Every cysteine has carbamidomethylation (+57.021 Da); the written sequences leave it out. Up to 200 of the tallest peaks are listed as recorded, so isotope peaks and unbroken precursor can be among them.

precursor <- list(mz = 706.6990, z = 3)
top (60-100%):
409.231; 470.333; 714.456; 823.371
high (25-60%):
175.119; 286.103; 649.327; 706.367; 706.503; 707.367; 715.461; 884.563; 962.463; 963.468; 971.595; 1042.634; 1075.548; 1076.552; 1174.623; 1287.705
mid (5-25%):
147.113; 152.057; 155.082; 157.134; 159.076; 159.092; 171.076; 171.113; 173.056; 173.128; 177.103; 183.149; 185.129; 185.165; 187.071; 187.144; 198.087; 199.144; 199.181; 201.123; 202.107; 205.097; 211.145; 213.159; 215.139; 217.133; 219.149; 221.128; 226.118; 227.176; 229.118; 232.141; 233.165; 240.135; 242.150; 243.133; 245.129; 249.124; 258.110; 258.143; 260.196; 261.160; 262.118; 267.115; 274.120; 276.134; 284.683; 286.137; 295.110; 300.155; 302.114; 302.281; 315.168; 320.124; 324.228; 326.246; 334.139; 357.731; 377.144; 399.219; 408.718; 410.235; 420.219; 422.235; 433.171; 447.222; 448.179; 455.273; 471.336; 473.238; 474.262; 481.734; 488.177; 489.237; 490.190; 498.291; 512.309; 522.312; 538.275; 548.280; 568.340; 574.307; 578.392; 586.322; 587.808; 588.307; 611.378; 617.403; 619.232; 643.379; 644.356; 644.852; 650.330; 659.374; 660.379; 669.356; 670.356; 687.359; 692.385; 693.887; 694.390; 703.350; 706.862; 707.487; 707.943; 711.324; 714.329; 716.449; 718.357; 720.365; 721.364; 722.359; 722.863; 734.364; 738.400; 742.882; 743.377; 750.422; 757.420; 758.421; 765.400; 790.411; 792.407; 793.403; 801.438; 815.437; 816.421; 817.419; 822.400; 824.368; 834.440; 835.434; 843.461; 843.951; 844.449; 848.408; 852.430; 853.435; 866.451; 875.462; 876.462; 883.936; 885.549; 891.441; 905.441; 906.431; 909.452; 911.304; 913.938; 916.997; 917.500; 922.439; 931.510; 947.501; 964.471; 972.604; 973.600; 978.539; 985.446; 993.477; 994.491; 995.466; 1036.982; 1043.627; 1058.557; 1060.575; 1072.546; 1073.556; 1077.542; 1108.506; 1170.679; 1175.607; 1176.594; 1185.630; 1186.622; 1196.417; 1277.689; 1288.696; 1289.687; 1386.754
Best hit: (ac)-AGDFGELVLVLGDMHIPHR
Probability correct: 99%
Calculated monoisotopic mass: 2117.0728 Da
Mass error: +1.1 ppm
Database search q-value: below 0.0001
Organism: Ectocarpus siliculosus
Observed mass: 2117.075 Da
Annotation: y3 = 409.231, y9 = 1075.548, y8 = 962.463, b3 = 286.103, y1 = 175.119, y10 = 1174.623, y11 = 1287.705, y8 13C = 963.468, y9 13C = 1076.552, y11^2 = 644.356, y6 = 790.411, y3 13C = 410.235, int GEL = 300.155, y9^2 = 538.275, y15^2 = 843.461, y12^2 = 693.887, y5 = 659.374, b2 = 171.076, int FGE = 334.139, b4 = 433.171, y12^2 13C = 694.390, y4 = 522.312, y11^2 13C = 644.852, b5 = 490.190, y7 = 905.441, int GDF = 320.124, y10^2 = 587.808, y5 13C = 660.379, int FGEL = 447.222, y8 13C2 = 964.471, a3 = 258.110, int LVL = 326.246, y16^2 13C = 917.500, y16^2 = 916.997, y8^2 = 481.734, int LGD = 286.137, b6 = 619.232, int GDFG = 377.144

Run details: The sample material stems from Ectocarpus siliculosus. Sample conditions: strain: Ec32; material: histones from isolated nuclei; extract: acid-extracted histones, SDS-PAGE gel band, protease digest. Proteins were digested with trypsin. Run on Q Exactive HF-X, fragmented with HCD.